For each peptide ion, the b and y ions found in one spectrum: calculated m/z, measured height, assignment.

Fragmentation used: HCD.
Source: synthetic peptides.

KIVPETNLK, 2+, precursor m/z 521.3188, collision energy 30
147.113 13 y1
242.186 10 b2
260.197 6 y2
341.255 25 b3
351.195 6 y6++
374.240 4 y3
400.729 2 y7++
475.287 9 y4
604.330 2 y5
701.383 100 y6
782.441 9 b7
800.451 50 y7
913.535 16 y8

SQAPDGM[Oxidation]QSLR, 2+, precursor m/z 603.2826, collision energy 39
175.119 12 y1
216.098 100 b2
287.135 16 b3
288.203 4 y2
375.235 6 y3
460.219 22 y8++
495.737 2 y9++
503.294 9 y4
650.329 1 y5
707.350 16 y6
822.377 16 y7
919.430 20 y8
990.467 6 y9

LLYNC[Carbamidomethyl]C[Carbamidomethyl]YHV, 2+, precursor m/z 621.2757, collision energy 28
227.175 35 b2
255.145 15 y2
369.639 2 y5++
390.239 3 b3
418.208 5 y3
426.660 3 y6++
504.282 1 b4
508.192 18 y7++
564.734 6 y8++
578.239 10 y4
738.270 27 y5
852.313 49 y6
1015.376 100 y7
1128.460 13 y8